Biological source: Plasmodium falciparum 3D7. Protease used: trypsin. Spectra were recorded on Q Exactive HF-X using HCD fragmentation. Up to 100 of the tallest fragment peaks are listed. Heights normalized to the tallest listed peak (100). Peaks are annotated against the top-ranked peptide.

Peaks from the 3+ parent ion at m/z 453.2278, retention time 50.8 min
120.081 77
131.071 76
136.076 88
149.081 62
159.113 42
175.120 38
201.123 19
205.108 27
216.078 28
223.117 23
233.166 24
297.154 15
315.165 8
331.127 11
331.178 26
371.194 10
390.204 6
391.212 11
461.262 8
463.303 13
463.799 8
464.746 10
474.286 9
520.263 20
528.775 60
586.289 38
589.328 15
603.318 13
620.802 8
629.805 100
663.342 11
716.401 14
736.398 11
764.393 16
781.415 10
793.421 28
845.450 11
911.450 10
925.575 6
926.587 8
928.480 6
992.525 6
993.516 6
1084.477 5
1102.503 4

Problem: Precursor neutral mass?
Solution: From (m/z − 1.00728) × 3 we get 1356.662 Da.

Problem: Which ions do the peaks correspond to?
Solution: 175.120 (y1 +R), 781.415 (y6), 391.212 (y6(2+)), 928.480 (y7 +F), 464.746 (y7(2+)), 528.775 (y8(2+) +Q), 586.289 (y9(2+) +D), 629.805 (y10(2+) +S), 461.262 (y3-17), 663.342 (y5-17), 764.393 (y6-17), 911.450 (y7-17), 520.263 (y8-17(2+)), 620.802 (y10-18(2+)), 159.113 (a2), 331.127 (SDQ internal), 120.081 (immonium F)

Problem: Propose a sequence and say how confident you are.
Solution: VSDQFTAMFRR
Estimated probability: 99%